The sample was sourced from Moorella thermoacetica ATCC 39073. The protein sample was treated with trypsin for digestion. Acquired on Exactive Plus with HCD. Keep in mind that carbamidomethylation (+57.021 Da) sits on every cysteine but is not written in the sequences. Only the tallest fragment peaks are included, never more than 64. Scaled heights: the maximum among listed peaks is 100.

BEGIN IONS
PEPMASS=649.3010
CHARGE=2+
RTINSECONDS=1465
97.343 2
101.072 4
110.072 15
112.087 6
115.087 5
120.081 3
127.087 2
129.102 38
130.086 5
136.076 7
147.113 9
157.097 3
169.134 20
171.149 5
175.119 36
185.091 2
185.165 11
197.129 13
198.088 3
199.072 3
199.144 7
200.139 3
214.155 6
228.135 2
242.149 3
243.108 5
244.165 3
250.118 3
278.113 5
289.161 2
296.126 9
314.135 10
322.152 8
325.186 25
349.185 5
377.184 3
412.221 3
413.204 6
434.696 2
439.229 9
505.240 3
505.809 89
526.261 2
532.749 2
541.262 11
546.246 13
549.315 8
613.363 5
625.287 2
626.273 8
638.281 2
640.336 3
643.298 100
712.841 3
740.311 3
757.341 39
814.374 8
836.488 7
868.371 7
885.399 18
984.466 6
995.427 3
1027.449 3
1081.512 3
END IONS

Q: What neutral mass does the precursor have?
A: 1296.587 Da, which is the difference m/z − 1.00728 multiplied by 2.

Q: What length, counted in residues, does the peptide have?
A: Residues: 11.

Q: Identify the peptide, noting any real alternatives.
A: [+42.0106]-SSPVQNPPCNR
P(correct): 99%

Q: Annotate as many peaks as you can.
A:
* 101.072 = Imm-Q
* 112.087 = Imm-R-NH3
* 157.097 = internal-SP-CO
* 169.134 = internal-PV-CO
* 175.119 = y1+
* 185.091 = internal-SP
* 197.129 = internal-PV
* 199.072 = b2-H2O+
* 200.139 = internal-VQ-CO
* 228.135 = internal-VQ
* 243.108 = internal-QN
* 289.161 = y2+
* 296.126 = b3-H2O+
* 314.135 = b3+
* 322.152 = y5++
* 325.186 = internal-PVQ
* 412.221 = internal-SPVQ
* 413.204 = b4+
* 439.229 = internal-PVQN
* 532.749 = y9-NH3++
* 541.262 = b5+
* 546.246 = y4+
* 626.273 = y5-NH3+
* 638.281 = b6-NH3+
* 643.298 = y5+
* 740.311 = y6-NH3+
* 757.341 = y6+
* 868.371 = y7-NH3+
* 885.399 = y7+
* 984.466 = y8+
* 1081.512 = y9+

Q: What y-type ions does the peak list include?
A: y1, y2, y4, y5, y6, y7, y8 and y9.

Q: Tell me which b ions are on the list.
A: b3, b4 and b5.